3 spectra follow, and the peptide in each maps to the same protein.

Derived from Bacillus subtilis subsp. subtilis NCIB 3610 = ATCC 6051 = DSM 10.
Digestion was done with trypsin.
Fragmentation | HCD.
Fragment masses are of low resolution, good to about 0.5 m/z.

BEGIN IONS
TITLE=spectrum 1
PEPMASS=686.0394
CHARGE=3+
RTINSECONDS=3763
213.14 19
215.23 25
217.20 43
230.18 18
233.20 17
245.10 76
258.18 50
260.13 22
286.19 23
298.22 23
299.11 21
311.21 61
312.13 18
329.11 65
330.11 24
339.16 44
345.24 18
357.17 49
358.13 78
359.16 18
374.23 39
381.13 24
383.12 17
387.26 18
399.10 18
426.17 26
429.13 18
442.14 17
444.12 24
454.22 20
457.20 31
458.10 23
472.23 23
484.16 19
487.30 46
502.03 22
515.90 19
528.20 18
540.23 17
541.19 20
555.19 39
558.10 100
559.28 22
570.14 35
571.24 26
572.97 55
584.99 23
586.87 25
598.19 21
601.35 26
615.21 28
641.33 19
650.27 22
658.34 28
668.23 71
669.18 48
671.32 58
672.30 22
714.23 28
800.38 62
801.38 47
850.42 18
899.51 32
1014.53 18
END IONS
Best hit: EAGVPFIVNDDVELALNLK (confident)
Peak identities: 230.18 [a3] | 258.18 [b3] | 260.13 [y2] | 339.16 [b4-H2O] | 357.17 [b4] | 374.23 [y3] | 454.22 [b5] | 487.30 [y4] | 540.23 [y5-H2O] | 558.10 [y5] | 559.28 [y5 iso1] | 601.35 [b6] | 671.32 [y6] | 672.30 [y6 iso1] | 714.23 [b7] | 800.38 [y7] | 850.42 [y15 2+] | 899.51 [y8] | 1014.53 [y9]

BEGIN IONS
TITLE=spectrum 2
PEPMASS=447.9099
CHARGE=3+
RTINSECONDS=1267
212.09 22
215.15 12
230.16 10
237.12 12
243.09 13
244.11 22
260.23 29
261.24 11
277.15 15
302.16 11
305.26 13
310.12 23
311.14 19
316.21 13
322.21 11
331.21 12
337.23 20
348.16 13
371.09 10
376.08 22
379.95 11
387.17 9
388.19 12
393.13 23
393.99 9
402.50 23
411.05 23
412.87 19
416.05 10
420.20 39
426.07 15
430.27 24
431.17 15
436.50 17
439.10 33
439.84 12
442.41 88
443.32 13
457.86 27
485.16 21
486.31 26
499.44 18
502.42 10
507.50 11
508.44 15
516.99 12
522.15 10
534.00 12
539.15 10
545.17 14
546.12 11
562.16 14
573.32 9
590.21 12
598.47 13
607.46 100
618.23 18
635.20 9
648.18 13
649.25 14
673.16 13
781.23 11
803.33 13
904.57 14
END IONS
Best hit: KFREEIQTYK (confident)
Peak identities: 310.12 [y2] | 402.50 [b6 2+] | 411.05 [y3] | 516.99 [b8 2+] | 534.00 [y8 2+] | 539.15 [y4] | 598.47 [b9 2+ or y9-H2O 2+] | 607.46 [y9 2+] | 803.33 [b6]

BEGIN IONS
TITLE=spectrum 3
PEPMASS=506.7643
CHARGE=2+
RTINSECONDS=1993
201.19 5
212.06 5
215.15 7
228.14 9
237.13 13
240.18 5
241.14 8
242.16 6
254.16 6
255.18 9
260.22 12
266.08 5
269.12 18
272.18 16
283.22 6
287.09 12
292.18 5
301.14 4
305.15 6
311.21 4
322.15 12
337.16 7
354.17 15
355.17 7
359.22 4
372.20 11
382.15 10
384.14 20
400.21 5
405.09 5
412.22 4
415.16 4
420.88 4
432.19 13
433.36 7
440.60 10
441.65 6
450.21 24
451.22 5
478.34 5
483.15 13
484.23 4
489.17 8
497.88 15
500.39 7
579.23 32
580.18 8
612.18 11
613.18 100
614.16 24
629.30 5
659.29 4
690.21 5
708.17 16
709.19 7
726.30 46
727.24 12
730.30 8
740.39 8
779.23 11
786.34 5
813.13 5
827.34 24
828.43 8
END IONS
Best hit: GGATLYQFR (confident)
Peak identities: 269.12 [b4-H2O] | 287.09 [b4] | 305.15 [y2-NH3] | 322.15 [y2] | 372.20 [a5] | 382.15 [b5-H2O] | 400.21 [b5] | 432.19 [y3-H2O] | 450.21 [y3] | 451.22 [y3 iso1] | 497.88 [prec-H2O 2+] | 613.18 [y4] | 614.16 [y4 iso1] | 726.30 [y5] | 727.24 [y5 iso1] | 827.34 [y6] | 828.43 [y6 iso1]

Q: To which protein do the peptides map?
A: Thiamine-phosphate synthase (thiE, P39594).

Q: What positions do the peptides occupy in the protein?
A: GGATLYQFR (38-46), EAGVPFIVNDDVELALNLK (71-89), KFREEIQTYK (210-219).

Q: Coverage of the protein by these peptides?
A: Out of 222 residues, 38; that is 17%.